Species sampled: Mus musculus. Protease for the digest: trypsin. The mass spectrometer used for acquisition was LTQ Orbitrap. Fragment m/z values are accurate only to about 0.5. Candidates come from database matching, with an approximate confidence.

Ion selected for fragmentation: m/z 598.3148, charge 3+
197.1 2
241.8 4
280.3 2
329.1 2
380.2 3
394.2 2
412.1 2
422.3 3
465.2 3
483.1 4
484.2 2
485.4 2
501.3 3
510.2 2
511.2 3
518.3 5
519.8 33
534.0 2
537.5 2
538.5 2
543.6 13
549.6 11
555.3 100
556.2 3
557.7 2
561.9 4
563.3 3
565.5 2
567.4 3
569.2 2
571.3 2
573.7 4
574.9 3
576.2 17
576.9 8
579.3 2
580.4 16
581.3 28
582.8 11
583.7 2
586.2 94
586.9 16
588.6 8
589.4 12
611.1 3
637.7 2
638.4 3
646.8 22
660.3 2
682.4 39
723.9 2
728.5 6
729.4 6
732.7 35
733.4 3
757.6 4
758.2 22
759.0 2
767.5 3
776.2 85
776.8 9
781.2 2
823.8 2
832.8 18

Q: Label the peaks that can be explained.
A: y4 = 422.3, y6 +TH = 660.3, y10^2 = 582.8, y11^2 +Q = 646.8, y12^2 +A = 682.4, y13^2 +T = 732.7, y14^2 +S = 776.2, y15^2 +L = 832.8, b4 = 329.1, b6 +TA = 501.3, b8 +QE = 758.2, b8+i = 759.0

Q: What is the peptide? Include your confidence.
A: GALSTAQEYLVTHPSGR(+6)
Estimated probability: 0.99
Also possible: none in contention

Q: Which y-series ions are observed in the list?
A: y4, y6, y10, y11, y12, y13, y14 and y15.